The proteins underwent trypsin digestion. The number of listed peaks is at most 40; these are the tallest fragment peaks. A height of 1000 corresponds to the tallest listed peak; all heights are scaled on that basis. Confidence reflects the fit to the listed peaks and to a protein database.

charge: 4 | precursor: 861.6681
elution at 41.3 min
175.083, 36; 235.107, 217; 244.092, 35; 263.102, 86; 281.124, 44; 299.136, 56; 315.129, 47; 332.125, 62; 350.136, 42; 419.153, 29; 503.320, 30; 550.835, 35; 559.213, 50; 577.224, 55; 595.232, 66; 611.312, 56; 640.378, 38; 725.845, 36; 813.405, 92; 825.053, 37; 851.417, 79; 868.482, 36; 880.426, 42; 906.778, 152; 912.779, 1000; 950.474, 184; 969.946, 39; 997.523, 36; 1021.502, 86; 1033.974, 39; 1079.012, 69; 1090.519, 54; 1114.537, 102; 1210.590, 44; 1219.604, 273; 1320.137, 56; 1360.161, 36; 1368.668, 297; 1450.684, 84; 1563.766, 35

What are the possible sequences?
DFSSSAIPSNPIADHNNLLGGDSHEVEHGLSVK, 0.99

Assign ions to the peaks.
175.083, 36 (?); 235.107, 217 (a2+); 244.092, 35 (?); 263.102, 86 (b2+); 281.124, 44 (internal PSN-H2O); 299.136, 56 (internal PSN); 315.129, 47 (?); 332.125, 62 (b3-H2O+); 350.136, 42 (b3+); 419.153, 29 (b4-H2O+); 503.320, 30 (y5+); 550.835, 35 (?); 559.213, 50 (?); 577.224, 55 (b6-H2O+); 595.232, 66 (b6+); 611.312, 56 (y11++); 640.378, 38 (y6+); 725.845, 36 (y14++); 813.405, 92 (y23+++); 825.053, 37 (?); 851.417, 79 (y24+++); 868.482, 36 (y8+); 880.426, 42 (y25+++); 906.778, 152 (?); 912.779, 1000 (y26+++); 950.474, 184 (y27+++); 969.946, 39 (?); 997.523, 36 (y9+); 1021.502, 86 (y19++); 1033.974, 39 (?); 1079.012, 69 (y20++); 1090.519, 54 (?); 1114.537, 102 (y21++); 1210.590, 44 (y23-H2O++); 1219.604, 273 (y23++); 1320.137, 56 (y25++); 1360.161, 36 (y26-NH3++); 1368.668, 297 (y26++); 1450.684, 84 (y14+); 1563.766, 35 (y15+)